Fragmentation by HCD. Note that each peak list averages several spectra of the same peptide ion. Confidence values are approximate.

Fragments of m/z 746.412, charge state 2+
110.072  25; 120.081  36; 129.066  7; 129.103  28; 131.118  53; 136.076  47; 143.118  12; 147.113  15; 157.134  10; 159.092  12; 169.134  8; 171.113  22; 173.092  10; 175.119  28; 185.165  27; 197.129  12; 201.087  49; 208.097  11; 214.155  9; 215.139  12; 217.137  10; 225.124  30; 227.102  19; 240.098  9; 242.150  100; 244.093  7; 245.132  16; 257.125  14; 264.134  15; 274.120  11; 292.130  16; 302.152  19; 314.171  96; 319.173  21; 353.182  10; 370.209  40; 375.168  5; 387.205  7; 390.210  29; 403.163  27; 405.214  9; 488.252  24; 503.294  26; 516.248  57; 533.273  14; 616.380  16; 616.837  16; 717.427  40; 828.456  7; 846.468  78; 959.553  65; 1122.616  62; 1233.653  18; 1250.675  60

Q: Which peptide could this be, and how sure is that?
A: LQQYIETLLAGSR [firm]

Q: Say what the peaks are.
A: 129.066 = int. AG | 136.076 = immonium Y | 175.119 = y1 | 197.129 = int. TL-H2O | 214.155 = a2 | 215.139 = int. TL | 225.124 = b2-NH3 | 242.150 = b2 | 257.125 = int. QQ | 264.134 = int. QY-CO | 292.130 = int. QY | 319.173 = y3 | 353.182 = b3-NH3 | 370.209 = b3 | 390.210 = y4 | 405.214 = int. QYI | 503.294 = y5 | 516.248 = b4-NH3 | 533.273 = b4 | 616.380 = y6 | 616.837 = y11-H2O++ | 717.427 = y7 | 828.456 = y8-H2O | 846.468 = y8 | 959.553 = y9 | 1122.616 = y10 | 1233.653 = y11-NH3 | 1250.675 = y11

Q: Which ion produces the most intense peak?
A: m/z 242.150 is b2: the first 2 residues (LQ), charge 1+.

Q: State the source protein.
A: Peptidoglycan D,D-transpeptidase MrdA (mrdA, P0AD65), residues 258 to 270.